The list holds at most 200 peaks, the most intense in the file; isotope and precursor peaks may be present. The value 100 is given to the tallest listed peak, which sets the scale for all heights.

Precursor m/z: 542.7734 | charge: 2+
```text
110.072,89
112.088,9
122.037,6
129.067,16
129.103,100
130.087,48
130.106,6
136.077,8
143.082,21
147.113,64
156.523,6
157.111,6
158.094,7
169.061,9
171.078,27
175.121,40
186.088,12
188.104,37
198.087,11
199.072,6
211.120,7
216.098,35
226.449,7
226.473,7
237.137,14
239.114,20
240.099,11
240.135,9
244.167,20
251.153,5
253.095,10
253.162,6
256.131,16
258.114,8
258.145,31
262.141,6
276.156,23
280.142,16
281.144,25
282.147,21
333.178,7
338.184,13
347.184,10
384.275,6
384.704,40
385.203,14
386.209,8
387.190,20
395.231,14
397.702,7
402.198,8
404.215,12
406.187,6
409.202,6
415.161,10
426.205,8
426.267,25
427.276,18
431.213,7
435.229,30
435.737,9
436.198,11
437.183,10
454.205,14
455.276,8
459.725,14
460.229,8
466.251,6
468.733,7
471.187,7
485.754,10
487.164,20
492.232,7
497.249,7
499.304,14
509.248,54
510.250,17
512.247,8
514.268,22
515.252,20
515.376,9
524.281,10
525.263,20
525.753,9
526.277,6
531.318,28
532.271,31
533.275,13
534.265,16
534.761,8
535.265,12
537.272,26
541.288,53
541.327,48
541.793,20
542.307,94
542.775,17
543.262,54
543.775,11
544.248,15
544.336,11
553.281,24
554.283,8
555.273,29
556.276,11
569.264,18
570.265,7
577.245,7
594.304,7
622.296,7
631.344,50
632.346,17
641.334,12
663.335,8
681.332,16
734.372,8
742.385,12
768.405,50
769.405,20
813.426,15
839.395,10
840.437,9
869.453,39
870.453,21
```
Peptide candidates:
  NTTHVQQEK: 99%
Molecular formula: C44H73N15O17; Monoisotopic mass: 1083.5309 Da; Precursor mass error: +1.3 ppm; Share of listed intensity explained: 45%; Cleavages seen: 8 of 8; Observed mass: 1083.532 Da
Matched peaks:
* 129.103 = y1-H2O
* 110.072 = immonium H
* 147.113 = y1
* 631.344 = y5
* 768.405 = y6
* 130.087 = y1-NH3
* 384.704 = y6++
* 869.453 = y7
* 188.104 = a2
* 216.098 = b2
* 532.271 = y4
* 258.145 = y2-H2O
* 435.229 = y7++
* 553.281 = b5
* 276.156 = y2
* 514.268 = y4-H2O
* 870.453 = y7 iso1
* 239.114 = int. TH
* 769.405 = y6 iso1
* 515.252 = y4-NH3
* 387.190 = y3-NH3
* 542.775 = prec++
* 632.346 = y5 iso1
* 534.265 = prec-NH3++
* 681.332 = b6
* 454.205 = b4
* 237.137 = int. HV
* 385.203 = y6++ iso1
* 533.275 = y4 iso1
* 338.184 = int. THV
* 404.215 = y3
* 198.087 = b2-H2O
* 436.198 = b4-H2O
* 485.754 = y8++
* 437.183 = b4-NH3
* 554.283 = b5 iso1
* 211.120 = int. TH-CO
* 199.072 = b2-NH3
* 130.106 = y1-H2O iso1

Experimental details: The protease used was trypsin. The peptide ions were fragmented by HCD.